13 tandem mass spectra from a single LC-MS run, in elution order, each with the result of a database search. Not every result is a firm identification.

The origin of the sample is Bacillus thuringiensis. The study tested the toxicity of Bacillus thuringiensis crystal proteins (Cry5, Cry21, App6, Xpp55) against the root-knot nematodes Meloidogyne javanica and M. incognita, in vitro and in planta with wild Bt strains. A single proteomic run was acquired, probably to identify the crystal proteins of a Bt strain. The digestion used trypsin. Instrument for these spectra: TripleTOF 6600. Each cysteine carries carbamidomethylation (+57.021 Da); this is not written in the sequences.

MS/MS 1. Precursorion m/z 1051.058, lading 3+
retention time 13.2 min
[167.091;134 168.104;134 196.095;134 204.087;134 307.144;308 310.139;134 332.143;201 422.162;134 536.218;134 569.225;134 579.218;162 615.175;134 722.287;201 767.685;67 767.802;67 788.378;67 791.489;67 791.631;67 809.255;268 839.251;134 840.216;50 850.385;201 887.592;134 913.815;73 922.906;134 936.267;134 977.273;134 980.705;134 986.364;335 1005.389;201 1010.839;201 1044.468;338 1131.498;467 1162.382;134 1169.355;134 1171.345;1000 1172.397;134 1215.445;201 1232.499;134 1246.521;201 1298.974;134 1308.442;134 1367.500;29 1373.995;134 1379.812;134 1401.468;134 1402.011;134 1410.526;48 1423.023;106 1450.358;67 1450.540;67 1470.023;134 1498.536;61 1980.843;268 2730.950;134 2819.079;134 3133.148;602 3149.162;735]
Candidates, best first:
  HGHSCDDSCDHGKDCHDSGHKWNDCK, good, 90%
Modified residues: only the fixed ones
Elemental formula: C122H175N45O47S4
Monoisotopic mass: 3150.1570 Da
Matched intensity: 49%
Backbone bonds with an ion: 12 of 25
Order not shown by the fragments: H1-G2, S4-C5, S8-D10, H11-H16, G19-H20, N23-D24, C25-K26
Fragment assignments: a(2) (167.091) | y(2) (307.144) | b(3) (332.143) | y(4) (536.218) | b(5) (579.218) | y(5) (722.287) | b(7) (809.255) | y(6) (850.385) | y(24)+++ (986.364) | b(17)++ (1010.839) | y(8) (1044.468) | y(9) (1131.498) | b(10) (1171.345) | b(21)++ (1215.445) | y(10) (1246.521) | y(23)-NH3++ (1402.011) | y(23)++ (1410.526) | b(24)++ (1423.023) | y(24)-H2O++ (1470.023) | y(25)-H2O++ (1498.536) | y(16) (1980.843)

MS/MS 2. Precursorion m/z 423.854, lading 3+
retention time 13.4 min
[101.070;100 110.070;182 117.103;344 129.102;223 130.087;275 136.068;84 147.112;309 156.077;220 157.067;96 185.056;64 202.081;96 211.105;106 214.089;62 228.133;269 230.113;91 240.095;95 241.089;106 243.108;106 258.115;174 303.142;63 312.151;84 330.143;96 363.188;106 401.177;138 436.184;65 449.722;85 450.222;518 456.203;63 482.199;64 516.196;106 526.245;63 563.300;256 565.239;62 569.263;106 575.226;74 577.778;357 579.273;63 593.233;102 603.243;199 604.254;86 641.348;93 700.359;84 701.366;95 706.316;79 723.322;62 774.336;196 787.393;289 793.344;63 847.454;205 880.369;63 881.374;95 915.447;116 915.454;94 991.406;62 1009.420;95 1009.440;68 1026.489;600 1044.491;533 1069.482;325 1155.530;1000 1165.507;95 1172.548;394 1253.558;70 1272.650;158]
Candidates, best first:
  SNTGHGISDASSH, good, 90%
Modified residues: none
Elemental formula: C49H76N18O22
Monoisotopic mass: 1268.5382 Da
Matched intensity: 13%
Backbone bonds with an ion: 7 of 12
Order not shown by the fragments: S1-N2, T3-I7
Fragment assignments: Imm-H (110.070) | y(1) (156.077) | b(2)-NH3 (185.056) | b(2) (202.081) | y(2) (243.108) | y(3) (330.143) | y(4) (401.177) | y(5) (516.196) | y(6) (603.243) | b(11)-H2O (1009.440) | y(12)-NH3 (1165.507)

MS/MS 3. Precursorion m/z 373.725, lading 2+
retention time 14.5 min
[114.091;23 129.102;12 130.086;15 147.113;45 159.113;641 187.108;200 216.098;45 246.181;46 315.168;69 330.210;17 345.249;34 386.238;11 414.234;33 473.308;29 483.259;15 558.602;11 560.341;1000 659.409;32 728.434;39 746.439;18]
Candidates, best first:
  SVSQVVK, firm, 99%
Modified residues: none
Elemental formula: C32H59N9O11
Monoisotopic mass: 745.4334 Da
Matched intensity: 96%
Backbone bonds with an ion: 6 of 6
Order not shown by the fragments: none
Fragment assignments: y(1)-H2O (129.102) | y(1)-NH3 (130.086) | y(1) (147.113) | a(2) (159.113) | b(2) (187.108) | internal-SQ (216.098) | y(2) (246.181) | internal-VSQ (315.168) | y(6)++ (330.210) | y(3) (345.249) | internal-VSQV (414.234) | y(4) (473.308) | b(5)-H2O (483.259) | y(5) (560.341) | y(6) (659.409) | prec (746.439)

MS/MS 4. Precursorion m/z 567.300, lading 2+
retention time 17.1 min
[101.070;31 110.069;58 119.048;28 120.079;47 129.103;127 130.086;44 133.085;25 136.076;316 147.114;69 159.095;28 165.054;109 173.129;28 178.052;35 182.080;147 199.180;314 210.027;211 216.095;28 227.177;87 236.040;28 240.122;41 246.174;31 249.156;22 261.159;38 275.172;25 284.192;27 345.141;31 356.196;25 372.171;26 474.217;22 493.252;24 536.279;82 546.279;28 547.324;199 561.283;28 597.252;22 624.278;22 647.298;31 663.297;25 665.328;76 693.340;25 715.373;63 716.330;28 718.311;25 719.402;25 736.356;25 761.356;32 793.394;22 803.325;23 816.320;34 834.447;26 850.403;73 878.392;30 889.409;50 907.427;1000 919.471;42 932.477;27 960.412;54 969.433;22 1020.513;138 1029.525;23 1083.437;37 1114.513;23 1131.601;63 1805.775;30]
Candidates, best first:
  IIGGQEGFAGGK, firm, 99%
Modified residues: none
Elemental formula: C50H80N14O16
Monoisotopic mass: 1132.5877 Da
Matched intensity: 50%
Backbone bonds with an ion: 8 of 11
Order not shown by the fragments: G7-A9
Fragment assignments: Imm-Q (101.070) | Imm-F (120.079) | y(1)-H2O (129.103) | y(1)-NH3 (130.086) | y(1) (147.114) | a(2) (199.180) | b(2) (227.177) | y(3) (261.159) | b(3) (284.192) | internal-IGGQ (356.196) | y(6) (536.279) | y(7) (665.328) | y(8) (793.394) | y(9) (850.403) | y(10)-H2O (889.409) | y(10) (907.427) | y(11) (1020.513)

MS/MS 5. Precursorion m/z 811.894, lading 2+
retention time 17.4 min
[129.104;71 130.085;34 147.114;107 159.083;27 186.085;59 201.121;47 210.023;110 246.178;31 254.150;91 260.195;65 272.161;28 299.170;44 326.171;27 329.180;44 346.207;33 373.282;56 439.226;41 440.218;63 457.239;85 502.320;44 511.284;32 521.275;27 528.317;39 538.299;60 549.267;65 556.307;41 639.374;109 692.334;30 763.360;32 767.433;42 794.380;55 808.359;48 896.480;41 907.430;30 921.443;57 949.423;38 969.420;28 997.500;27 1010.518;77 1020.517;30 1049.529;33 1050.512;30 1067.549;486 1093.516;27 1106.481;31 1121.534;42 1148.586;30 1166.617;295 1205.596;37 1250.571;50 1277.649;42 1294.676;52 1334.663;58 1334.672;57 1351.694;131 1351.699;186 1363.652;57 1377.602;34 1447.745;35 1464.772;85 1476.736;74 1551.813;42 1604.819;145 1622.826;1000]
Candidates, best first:
  [Gln->pyro-Glu]-QLDSAQHDLDRDVK, good, 90%
Modified residues: cyclisation to pyroglutamate on the N-terminus
Elemental formula: C67H107N21O26
Monoisotopic mass: 1621.7696 Da
Matched intensity: 7%
Backbone bonds with an ion: 4 of 13
Order not shown by the fragments: Q1-Q6, H7-D10, R11-D12
Fragment assignments: y(1)-H2O (129.104) | y(1)-NH3 (130.085) | y(1) (147.114) | y(2) (246.178) | y(8) (997.500) | b(10) (1106.481) | b(12) (1377.602)

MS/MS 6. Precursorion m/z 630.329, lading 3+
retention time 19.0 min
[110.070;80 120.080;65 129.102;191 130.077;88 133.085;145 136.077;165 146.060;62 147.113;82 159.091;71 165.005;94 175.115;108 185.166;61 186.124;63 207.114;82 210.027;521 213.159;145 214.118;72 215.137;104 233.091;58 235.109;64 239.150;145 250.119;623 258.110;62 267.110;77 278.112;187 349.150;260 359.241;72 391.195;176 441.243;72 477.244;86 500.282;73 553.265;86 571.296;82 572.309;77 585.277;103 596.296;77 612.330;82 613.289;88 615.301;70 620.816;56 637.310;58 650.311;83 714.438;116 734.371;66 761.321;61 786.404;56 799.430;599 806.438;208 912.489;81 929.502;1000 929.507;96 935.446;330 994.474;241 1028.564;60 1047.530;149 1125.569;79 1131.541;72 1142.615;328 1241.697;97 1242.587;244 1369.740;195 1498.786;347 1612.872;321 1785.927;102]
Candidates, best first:
  NYLEQVNVPTKEDIAR, firm, 99%
Modified residues: none
Elemental formula: C82H133N23O28
Monoisotopic mass: 1887.9690 Da
Matched intensity: 29%
Backbone bonds with an ion: 8 of 15
Organism: Bacillus thuringiensis
Order not shown by the fragments: N1-Y2, P9-D13, I14-R16
Fragment assignments: Imm-Y (136.077) | a(2) (250.119) | b(2) (278.112) | y(3) (359.241) | b(3) (391.195) | internal-QVNV (441.243) | y(11)-H2O++ (612.330) | y(14)++ (806.438) | y(8)-NH3 (912.489) | y(8) (929.507) | y(9) (1028.564) | y(10)-NH3 (1125.569) | y(10) (1142.615) | y(11) (1241.697) | y(12) (1369.740) | y(13) (1498.786)

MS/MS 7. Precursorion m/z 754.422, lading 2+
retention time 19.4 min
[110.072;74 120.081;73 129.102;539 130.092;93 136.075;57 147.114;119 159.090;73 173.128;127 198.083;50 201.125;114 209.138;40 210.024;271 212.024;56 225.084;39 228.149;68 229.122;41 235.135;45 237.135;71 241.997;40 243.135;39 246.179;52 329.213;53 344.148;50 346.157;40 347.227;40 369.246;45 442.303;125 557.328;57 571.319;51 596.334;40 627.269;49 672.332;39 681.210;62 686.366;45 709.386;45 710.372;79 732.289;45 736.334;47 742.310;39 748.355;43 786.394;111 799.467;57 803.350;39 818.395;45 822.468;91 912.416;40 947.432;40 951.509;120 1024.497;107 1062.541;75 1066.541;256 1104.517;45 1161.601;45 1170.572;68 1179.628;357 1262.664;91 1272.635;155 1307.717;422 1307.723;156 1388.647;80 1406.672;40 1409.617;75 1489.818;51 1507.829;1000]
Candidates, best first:
  TVKLDEINYSVVK, firm, 99%
Modified residues: none
Elemental formula: C68H114N16O22
Monoisotopic mass: 1506.8294 Da
Matched intensity: 53%
Backbone bonds with an ion: 8 of 12
Order not shown by the fragments: T1-V2, N8-V11
Fragment assignments: y(1)-H2O (129.102) | Imm-Y (136.075) | y(1) (147.114) | a(2) (173.128) | b(2) (201.125) | y(2) (246.179) | b(3) (329.213) | b(4) (442.303) | b(5) (557.328) | b(6) (686.366) | y(6) (709.386) | b(7) (799.467) | y(7) (822.468) | y(8) (951.509) | y(9) (1066.541) | y(10)-H2O (1161.601) | y(10) (1179.628) | b(11) (1262.664) | y(11) (1307.723) | prec (1507.829)

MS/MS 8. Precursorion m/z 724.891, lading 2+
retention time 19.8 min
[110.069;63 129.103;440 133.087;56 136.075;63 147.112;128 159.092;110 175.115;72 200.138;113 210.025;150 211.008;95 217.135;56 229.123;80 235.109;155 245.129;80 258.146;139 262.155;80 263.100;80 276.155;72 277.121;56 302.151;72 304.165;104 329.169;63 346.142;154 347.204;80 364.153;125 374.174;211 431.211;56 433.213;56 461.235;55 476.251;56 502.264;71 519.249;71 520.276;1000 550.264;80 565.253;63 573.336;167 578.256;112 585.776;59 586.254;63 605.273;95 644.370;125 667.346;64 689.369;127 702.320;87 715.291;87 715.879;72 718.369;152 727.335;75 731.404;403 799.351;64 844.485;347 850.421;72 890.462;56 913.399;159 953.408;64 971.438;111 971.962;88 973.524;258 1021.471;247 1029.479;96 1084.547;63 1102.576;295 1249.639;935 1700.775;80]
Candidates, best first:
  AKFEELSAGLVER, tentative, 50%
  AKFEEISAGLVER, tentative, 50%
Fragment assignments, taking the likeliest candidate: y(1) (175.115) | b(2) (200.138) | y(2) (304.165) | b(3) (347.204) | b(4) (476.251) | y(5) (573.336) | y(6) (644.370) | y(12)++ (689.369) | prec-H2O++ (715.879) | b(6) (718.369) | y(7) (731.404) | y(8) (844.485) | y(9) (973.524) | y(10)-H2O (1084.547) | y(10) (1102.576) | y(11) (1249.639)

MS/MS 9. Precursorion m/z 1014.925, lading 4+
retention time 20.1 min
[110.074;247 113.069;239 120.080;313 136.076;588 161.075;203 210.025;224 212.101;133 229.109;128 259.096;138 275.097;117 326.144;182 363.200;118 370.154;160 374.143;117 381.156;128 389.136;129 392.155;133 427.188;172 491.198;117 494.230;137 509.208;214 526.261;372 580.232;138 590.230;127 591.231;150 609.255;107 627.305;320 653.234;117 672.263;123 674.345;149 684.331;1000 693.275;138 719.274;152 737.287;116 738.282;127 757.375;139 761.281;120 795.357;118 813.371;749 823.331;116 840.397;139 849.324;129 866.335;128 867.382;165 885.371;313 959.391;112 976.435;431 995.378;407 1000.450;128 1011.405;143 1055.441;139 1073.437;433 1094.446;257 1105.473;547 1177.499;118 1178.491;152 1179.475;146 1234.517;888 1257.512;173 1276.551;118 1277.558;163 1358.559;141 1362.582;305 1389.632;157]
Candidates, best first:
  FSNCVEEEVYPSNTVTCNDYTANQEEYEGTYTSR, fair, 80%
  FSNCVEEEVYPNNTVTCNNYTGTQEEYEGTYTSR as its M+1 isotope, speculative, 10%
Fragment assignments, taking the likeliest candidate: Imm-F (120.080) | Imm-Y (136.076) | y(3) (363.200) | y(4) (526.261) | b(5)-H2O (590.230) | b(5)-NH3 (591.231) | y(10)-NH3++ (609.255) | y(5) (627.305) | y(6) (684.331) | b(6)-H2O (719.274) | b(6) (737.287) | y(7)-H2O (795.357) | y(7) (813.371) | b(7) (866.335) | y(8) (976.435) | b(8) (995.378) | b(9) (1094.446) | y(9) (1105.473) | y(10) (1234.517) | b(10) (1257.512) | y(11) (1362.582)

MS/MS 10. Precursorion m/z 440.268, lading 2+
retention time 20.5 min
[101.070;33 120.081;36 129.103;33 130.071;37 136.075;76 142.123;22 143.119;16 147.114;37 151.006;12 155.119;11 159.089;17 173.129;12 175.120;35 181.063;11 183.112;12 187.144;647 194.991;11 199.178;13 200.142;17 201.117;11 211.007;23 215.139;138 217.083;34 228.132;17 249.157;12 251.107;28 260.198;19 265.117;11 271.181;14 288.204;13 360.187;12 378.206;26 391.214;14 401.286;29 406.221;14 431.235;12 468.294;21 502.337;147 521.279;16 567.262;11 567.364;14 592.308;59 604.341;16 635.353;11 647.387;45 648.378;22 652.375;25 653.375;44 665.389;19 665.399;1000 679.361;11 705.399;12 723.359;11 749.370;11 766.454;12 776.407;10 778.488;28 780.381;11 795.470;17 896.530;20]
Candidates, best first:
  TIYTILR, firm, 99%
Modified residues: none
Elemental formula: C41H70N10O11
Monoisotopic mass: 878.5226 Da
Matched intensity: 72%
Backbone bonds with an ion: 6 of 6
Organism: Bacillus thuringiensis
Order not shown by the fragments: none
Fragment assignments: Imm-Y (136.075) | y(1) (175.120) | a(2) (187.144) | b(2) (215.139) | internal-YT (265.117) | y(2)-NH3 (271.181) | y(2) (288.204) | b(3)-H2O (360.187) | b(3) (378.206) | y(3) (401.286) | y(4) (502.337) | y(5)-H2O (647.387) | y(5)-NH3 (648.378) | y(5) (665.399) | y(6) (778.488)

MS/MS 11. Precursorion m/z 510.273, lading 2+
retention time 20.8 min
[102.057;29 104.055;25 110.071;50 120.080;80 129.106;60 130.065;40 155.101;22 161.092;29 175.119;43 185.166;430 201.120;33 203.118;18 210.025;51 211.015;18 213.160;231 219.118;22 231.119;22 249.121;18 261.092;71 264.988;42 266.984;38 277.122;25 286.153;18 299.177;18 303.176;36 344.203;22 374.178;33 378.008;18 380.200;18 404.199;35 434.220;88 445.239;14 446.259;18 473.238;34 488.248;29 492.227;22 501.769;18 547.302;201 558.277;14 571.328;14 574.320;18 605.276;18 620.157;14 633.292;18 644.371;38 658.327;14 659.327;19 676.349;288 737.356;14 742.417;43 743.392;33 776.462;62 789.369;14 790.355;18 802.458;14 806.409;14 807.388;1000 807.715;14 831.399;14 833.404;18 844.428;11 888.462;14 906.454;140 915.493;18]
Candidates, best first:
  LVMELMQR, firm, 99%
Modified residues: none
Elemental formula: C43H78N12O12S2
Monoisotopic mass: 1018.5304 Da
Matched intensity: 71%
Backbone bonds with an ion: 7 of 7
Order not shown by the fragments: none
Fragment assignments: Imm-M (104.055) | y(1) (175.119) | a(2) (185.166) | b(2) (213.160) | internal-VM (231.119) | internal-ME (261.092) | y(2)-NH3 (286.153) | y(2) (303.176) | b(3) (344.203) | internal-MEL (374.178) | y(6)++ (404.199) | y(3) (434.220) | b(4) (473.238) | y(4) (547.302) | y(5)-H2O (658.327) | y(5)-NH3 (659.327) | y(5) (676.349) | y(6)-H2O (789.369) | y(6)-NH3 (790.355) | y(6) (807.388) | y(7) (906.454)

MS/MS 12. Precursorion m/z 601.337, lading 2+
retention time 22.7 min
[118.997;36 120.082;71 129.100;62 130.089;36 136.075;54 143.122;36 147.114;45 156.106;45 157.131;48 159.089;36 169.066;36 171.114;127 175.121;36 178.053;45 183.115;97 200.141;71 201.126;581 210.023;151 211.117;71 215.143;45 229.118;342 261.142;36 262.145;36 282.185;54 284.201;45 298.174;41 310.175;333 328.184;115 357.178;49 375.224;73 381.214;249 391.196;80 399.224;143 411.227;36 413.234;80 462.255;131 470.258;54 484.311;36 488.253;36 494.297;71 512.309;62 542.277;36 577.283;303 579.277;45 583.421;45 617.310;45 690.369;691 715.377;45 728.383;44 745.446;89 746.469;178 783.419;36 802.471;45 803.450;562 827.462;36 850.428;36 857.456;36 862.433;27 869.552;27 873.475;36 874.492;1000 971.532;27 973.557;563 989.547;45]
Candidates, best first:
  EVVALIDSLDK, firm, 99%
Modified residues: none
Elemental formula: C53H92N12O19
Monoisotopic mass: 1200.6602 Da
Matched intensity: 70%
Backbone bonds with an ion: 8 of 10
Order not shown by the fragments: E1-V2, L9-D10
Fragment assignments: y(1) (147.114) | internal-VA (171.114) | a(2) (201.126) | b(2) (229.118) | b(3)-H2O (310.175) | b(3) (328.184) | y(3) (375.224) | b(4)-H2O (381.214) | b(4) (399.224) | y(4) (462.255) | a(5) (484.311) | b(5)-H2O (494.297) | b(5) (512.309) | y(5) (577.283) | y(6) (690.369) | y(7) (803.450) | b(8) (827.462) | y(8)-NH3 (857.456) | y(8) (874.492) | y(9) (973.557)

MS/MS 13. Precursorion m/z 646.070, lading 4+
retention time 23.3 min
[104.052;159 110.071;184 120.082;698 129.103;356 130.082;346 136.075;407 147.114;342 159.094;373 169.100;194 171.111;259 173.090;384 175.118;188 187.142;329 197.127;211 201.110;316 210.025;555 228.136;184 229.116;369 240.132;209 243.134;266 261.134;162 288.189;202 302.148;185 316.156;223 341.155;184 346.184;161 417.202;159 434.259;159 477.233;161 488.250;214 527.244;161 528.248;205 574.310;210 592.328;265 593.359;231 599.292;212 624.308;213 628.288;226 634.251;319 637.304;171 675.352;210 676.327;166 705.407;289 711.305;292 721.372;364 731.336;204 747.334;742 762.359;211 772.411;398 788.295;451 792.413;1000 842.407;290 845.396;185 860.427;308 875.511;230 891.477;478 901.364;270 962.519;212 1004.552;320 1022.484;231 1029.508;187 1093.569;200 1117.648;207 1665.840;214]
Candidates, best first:
  APFTAELDASDIEKGTYPHFMLK, good, 90%
Modified residues: none
Elemental formula: C118H177N27O36S
Monoisotopic mass: 2580.2570 Da
Matched intensity: 26%
Backbone bonds with an ion: 10 of 22
Organism: Bacillus thuringiensis
Order not shown by the fragments: A1-P2, F3-A5, E6-D8, S10-K14, T16-Y17, F20-L22
Fragment assignments: Imm-M (104.052) | Imm-H (110.071) | Imm-F (120.082) | y(1)-H2O (129.103) | Imm-Y (136.075) | y(1) (147.114) | b(2) (169.100) | y(8)+++ (346.184) | b(5) (488.250) | b(6)-H2O (599.292) | y(5) (675.352) | y(6) (772.411) | b(8) (845.396) | y(15)-NH3++ (860.427) | b(19)++ (1022.484) | y(9) (1093.569) | y(14) (1665.840)